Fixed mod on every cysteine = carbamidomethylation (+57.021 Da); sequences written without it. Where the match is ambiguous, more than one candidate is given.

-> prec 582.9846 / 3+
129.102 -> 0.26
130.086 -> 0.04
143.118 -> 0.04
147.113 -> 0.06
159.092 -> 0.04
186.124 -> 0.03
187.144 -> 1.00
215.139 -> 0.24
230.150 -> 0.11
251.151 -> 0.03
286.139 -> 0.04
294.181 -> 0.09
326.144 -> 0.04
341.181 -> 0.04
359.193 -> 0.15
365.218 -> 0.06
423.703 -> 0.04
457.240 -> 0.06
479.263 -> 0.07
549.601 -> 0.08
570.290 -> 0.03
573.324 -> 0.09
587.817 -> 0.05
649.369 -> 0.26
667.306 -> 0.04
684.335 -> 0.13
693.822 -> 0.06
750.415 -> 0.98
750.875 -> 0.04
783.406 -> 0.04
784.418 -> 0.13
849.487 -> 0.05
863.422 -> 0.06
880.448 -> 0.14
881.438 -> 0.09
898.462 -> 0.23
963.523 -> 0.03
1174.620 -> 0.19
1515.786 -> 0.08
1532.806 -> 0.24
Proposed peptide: TLTKEPNNVTGLNAFK
Reliability: 0.99
Explained intensity: 86%
Cleavages seen: 10 of 15
Protein: Large ribosomal subunit protein eL28 (NEMVEDRAFT_v1g236761, A7RYT2)
Position in protein: 24-39
Order not shown by the fragments: T1-L2, T3-E5, P6-N7, G11-L12
Ion assignments: 129.102 is y1-H2O, 130.086 is y1-NH3, 147.113 is y1, 187.144 is a2, 215.139 is b2, 230.150 is int TK, 294.181 is y2, 326.144 is int PNN, 341.181 is int TKE-H2O, 359.193 is int TKE, 365.218 is y3, 479.263 is y4, 573.324 is b5, 587.817 is y11^2, 649.369 is y6, 750.415 is y7, 784.418 is b7, 849.487 is y8, 880.448 is b8-H2O, 881.438 is b8-NH3, 898.462 is b8, 963.523 is y9, 1174.620 is y11, 1515.786 is y14-NH3, 1532.806 is y14

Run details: Derived from Nematostella vectensis. Peptides were generated by digestion with trypsin. Spectra were acquired on Q Exactive. Fragment peaks have been charge-reduced to 1+ wherever their charge could be determined.